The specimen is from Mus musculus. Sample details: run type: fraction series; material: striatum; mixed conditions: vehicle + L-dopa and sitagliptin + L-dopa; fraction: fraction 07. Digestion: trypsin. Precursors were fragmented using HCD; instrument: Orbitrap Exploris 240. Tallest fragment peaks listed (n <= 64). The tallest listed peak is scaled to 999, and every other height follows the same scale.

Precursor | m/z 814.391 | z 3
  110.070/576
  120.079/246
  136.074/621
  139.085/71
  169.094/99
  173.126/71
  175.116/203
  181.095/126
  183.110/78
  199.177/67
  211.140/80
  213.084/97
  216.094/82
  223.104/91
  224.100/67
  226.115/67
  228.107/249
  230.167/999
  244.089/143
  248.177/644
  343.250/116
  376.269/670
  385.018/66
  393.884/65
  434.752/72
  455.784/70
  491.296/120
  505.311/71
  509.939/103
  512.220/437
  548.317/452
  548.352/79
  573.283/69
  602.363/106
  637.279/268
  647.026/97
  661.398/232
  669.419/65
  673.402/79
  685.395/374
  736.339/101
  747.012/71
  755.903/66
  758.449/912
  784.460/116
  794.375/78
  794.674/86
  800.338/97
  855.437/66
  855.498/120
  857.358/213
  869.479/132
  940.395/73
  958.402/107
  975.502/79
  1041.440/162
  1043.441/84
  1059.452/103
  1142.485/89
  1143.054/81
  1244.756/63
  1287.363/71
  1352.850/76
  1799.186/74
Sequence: [TMT6plex]-MM[Oxidation]EYGTTM[Oxidation]VSYQPLGDK[TMT6plex]
Confidence in the match: low
Also possible: [TMT6plex]-M[Oxidation]MEYGTTM[Oxidation]VSYQPLGDK[TMT6plex] - low
Same sequence; the site is what is uncertain.
Taxon: Mus musculus
Assigned peaks (top candidate): 136.074 imm Y, 230.167 cleaved tag, 376.269 y1+, 434.752 y6-H2O++, 491.296 y2+, 548.317 y3+, 573.283 b3-CH4SO+, 637.279 b3+, 661.398 y4+, 736.339 b4-CH4SO+, 758.449 y5+, 800.338 b4+, 857.358 b5+, 869.479 y6-NH3+, 940.395 b6-H2O+, 958.402 b6+, 1041.440 b7-H2O+, 1059.452 b7+, 1142.485 b8-CH4SO+